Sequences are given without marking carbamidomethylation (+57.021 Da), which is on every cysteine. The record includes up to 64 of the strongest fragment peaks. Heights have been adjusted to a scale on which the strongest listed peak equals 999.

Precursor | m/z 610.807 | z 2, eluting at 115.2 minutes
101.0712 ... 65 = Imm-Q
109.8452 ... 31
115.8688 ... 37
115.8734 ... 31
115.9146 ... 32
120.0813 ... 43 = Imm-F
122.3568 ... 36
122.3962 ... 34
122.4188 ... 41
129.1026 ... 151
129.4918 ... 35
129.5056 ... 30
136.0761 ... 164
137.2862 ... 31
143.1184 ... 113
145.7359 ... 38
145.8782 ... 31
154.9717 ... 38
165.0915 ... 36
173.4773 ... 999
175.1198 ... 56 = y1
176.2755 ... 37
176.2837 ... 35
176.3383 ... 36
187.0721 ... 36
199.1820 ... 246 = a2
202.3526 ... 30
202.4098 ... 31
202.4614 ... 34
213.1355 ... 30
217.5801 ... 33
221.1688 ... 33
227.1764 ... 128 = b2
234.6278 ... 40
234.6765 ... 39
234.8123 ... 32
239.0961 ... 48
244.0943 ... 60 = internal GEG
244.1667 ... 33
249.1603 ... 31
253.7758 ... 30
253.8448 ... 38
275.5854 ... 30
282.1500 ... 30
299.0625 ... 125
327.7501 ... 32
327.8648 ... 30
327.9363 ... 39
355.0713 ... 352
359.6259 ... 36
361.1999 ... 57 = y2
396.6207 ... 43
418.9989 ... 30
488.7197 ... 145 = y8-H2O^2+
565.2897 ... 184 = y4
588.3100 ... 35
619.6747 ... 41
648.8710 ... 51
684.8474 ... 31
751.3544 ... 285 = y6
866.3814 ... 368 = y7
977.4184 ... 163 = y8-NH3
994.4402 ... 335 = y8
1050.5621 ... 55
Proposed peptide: LLQDGEGFWR
Certainty: 99%
Close rivals: -
Formula: C56H81N15O16
Share of listed intensity explained: 38%
Bond coverage: 6 of 9
Species: Nitratidesulfovibrio vulgaris
Measured neutral mass: 1219.599 Da
Order not shown by the fragments: G5-E6, G7-F8

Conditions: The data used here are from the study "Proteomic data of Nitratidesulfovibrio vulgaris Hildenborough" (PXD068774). Sample source (organism): Nitratidesulfovibrio vulgaris str. Hildenborough. Recorded for this sample: strain: Hildenborough DSM 644; material: whole cell pellet; treatment: no sulfamethoxazole; dose: 0 µM; medium: hydrogen, acetate, sulfate; time: day 31, late stationary phase; extract: tryptic digest of crude extract. Digestion was done with trypsin. Precursors were fragmented using HCD; instrument: Orbitrap Fusion.